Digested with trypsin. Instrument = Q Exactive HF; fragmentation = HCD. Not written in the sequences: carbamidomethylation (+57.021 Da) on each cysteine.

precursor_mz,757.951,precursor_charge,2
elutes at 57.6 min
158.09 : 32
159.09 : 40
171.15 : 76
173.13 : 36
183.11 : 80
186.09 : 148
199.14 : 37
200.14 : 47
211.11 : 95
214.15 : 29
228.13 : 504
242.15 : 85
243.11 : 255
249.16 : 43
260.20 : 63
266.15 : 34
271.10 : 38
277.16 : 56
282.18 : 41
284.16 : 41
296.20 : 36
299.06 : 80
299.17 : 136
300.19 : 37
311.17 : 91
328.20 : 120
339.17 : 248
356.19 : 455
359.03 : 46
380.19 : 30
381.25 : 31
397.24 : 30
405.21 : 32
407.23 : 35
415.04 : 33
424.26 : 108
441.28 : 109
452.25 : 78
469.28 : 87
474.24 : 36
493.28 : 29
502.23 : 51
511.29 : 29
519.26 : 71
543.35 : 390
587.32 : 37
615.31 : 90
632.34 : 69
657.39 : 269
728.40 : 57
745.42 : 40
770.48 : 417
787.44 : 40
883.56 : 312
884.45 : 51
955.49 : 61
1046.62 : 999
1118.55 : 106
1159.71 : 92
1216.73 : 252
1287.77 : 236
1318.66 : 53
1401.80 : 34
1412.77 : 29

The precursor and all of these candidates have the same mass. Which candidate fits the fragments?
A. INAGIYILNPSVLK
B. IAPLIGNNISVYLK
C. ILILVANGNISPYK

Answer: A

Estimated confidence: 99%
Marked peaks: internal-NA-CO at 158.09; internal-NA at 186.09; a(2)+ at 200.14; b(2)-NH3+ at 211.11; b(2)+ at 228.13; internal-AGI at 242.15; internal-NAG at 243.11; internal-IY-CO at 249.16; y(2)+ at 260.20; internal-PSV-H2O at 266.15; internal-IY at 277.16; internal-SVL-H2O at 282.18; internal-PSV at 284.16; b(3)+ at 299.17; internal-SVL at 300.19; a(4)+ at 328.20; b(4)-NH3+ at 339.17; b(4)+ at 356.19; internal-PSVL at 397.24; internal-AGIY at 405.21; a(5)+ at 441.28; b(5)-NH3+ at 452.25; b(5)+ at 469.28; y(5)+ at 543.35; b(6)-NH3+ at 615.31; b(6)+ at 632.34; y(6)+ at 657.39; b(7)-NH3+ at 728.40; b(7)+ at 745.42; y(7)+ at 770.48; y(8)+ at 883.56; y(9)+ at 1046.62; y(10)+ at 1159.71; y(11)+ at 1216.73; y(12)+ at 1287.77; y(13)+ at 1401.80